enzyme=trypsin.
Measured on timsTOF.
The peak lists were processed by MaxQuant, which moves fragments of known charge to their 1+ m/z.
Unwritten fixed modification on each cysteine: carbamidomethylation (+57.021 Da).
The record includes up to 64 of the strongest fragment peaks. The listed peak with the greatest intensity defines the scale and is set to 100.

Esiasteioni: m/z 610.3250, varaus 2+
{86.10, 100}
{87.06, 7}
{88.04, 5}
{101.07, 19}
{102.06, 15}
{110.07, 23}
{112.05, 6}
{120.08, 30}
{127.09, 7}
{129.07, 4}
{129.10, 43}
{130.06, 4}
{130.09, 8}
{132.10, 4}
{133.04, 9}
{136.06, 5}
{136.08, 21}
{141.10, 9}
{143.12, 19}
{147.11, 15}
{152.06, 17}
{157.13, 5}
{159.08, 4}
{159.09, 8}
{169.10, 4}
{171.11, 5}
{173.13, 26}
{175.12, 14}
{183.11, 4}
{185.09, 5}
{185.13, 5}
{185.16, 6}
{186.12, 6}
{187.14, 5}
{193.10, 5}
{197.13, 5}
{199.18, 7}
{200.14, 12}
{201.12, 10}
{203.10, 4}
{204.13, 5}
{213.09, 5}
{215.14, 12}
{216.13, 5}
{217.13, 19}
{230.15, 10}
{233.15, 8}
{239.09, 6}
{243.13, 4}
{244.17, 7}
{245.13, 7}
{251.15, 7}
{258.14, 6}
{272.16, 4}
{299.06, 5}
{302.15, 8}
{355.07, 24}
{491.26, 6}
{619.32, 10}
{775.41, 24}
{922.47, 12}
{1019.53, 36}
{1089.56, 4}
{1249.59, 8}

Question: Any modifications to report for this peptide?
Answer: None to report.

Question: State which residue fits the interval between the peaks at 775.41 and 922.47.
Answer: The residue matching the gap of 147.06 is phenylalanine (F), residue mass 147.07.

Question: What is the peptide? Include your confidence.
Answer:
1) SLPFGVQSTQR 99%

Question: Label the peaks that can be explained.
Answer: 175.12 [y1], 491.26 [y4], 619.32 [y5], 775.41 [y7], 922.47 [y8], 1019.53 [y9], 201.12 [b2], 183.11 [b2-18], 173.13 [a2], 302.15 [internal PFG], 86.10 [immonium L/I], 101.07 [immonium Q], 120.08 [immonium F]

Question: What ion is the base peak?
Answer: Peak m/z 86.10 -> immonium L/I: the immonium ion of leucine or isoleucine.

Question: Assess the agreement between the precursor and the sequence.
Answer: Calculated m/z: 610.3251; error: -0.2 ppm.

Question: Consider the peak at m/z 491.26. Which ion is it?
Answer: That peak, m/z 491.26, is y4: the last 4 residues (STQR), charge 1+.

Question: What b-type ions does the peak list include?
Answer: b2.